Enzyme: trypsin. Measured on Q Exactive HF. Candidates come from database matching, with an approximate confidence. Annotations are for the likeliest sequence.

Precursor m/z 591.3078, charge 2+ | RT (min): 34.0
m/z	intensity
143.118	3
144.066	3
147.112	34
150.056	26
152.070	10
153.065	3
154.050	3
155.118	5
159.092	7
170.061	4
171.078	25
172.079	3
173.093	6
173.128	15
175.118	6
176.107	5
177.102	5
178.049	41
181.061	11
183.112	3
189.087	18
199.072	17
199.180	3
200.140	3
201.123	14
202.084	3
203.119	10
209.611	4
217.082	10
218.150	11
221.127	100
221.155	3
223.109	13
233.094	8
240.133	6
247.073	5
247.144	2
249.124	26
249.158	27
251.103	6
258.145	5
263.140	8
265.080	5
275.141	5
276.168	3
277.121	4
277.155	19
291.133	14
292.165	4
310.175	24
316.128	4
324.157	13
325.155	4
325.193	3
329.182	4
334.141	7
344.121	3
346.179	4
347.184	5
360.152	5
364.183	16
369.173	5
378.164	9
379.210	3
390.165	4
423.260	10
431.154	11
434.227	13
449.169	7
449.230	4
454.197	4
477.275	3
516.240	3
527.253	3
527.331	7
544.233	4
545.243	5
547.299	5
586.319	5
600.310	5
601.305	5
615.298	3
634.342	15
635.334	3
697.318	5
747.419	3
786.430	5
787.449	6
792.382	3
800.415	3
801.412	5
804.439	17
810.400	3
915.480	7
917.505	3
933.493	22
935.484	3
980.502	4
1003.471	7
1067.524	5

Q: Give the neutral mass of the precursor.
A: 1180.601 Da, calculated as (m/z − 1.00728) × 2.

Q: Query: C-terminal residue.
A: Lysine [K].

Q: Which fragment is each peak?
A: y1 +K at 147.112; y2 +A at 218.150; y4 +SE at 434.227; y5 +L at 547.299; y6 +S at 634.342; y7 +L at 747.419; y8 +G at 804.439; y9 +E at 933.493; b2 +TF at 249.124; b3 +E at 378.164; y2-H2O at 200.140; y2-NH3 at 201.123; y3-H2O at 329.182; y8-H2O at 786.430; y9-H2O at 915.480; b3-H2O at 360.152; a2 at 221.127; int GLS-H2O at 240.133; int GLS at 258.145; int FEG-H2O at 316.128; int FEG at 334.141

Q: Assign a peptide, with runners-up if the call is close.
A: TFEGLSLSEAK
Reliability: 99%
Lower-ranked matches: n/a

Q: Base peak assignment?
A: The ion at m/z 221.127 is a2, corresponding to the first 2 residues (TF), charge 1+, minus CO.

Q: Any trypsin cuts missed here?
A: No missed cleavages.

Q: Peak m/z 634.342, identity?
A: m/z 634.342: y6, the last 6 residues (SLSEAK), charge 1+.